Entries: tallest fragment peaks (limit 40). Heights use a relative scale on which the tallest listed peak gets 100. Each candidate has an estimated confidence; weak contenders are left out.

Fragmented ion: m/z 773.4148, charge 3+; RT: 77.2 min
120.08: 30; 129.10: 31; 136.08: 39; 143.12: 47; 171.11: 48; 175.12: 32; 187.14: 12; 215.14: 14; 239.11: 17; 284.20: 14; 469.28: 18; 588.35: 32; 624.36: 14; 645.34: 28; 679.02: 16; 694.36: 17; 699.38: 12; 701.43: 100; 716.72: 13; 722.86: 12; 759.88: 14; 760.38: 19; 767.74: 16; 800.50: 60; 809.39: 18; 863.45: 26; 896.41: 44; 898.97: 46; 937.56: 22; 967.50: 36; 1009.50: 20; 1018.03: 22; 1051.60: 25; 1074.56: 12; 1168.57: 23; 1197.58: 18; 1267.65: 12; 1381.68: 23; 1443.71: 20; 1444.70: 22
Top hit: AVLTHADLTMDVNHVITQALR [99%]
Modifications: none
Explained intensity: 68%
Source protein: Vitellogenin domain-containing protein (apobb.1, A0A8C4GX89)
Stretches of unproven order: A1-V2, D7-D11, T17-L20
Fragment assignments: a2 143.12, b2 171.11, y1 175.12, LT-CO internal 187.14, LT internal 215.14, TH internal 239.11, b3 284.20, y8++ 469.28, y5 588.35, y18+++ 679.02, y6 701.43, y19+++ 716.72, b14++ 759.88, b14++ iso1 760.38, prec-NH3+++ 767.74, y7 800.50, y15++ 863.45, y16++ 898.97, y8 937.56, y17++ 967.50, y18++ 1018.03, y9 1051.60, y19++ 1074.56, b11 1168.57, b13 1381.68

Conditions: Species sampled: Dicentrarchus labrax. The sample: material: blood serum. Digestion of the proteins employed trypsin. Instrument used: Orbitrap Exploris 480.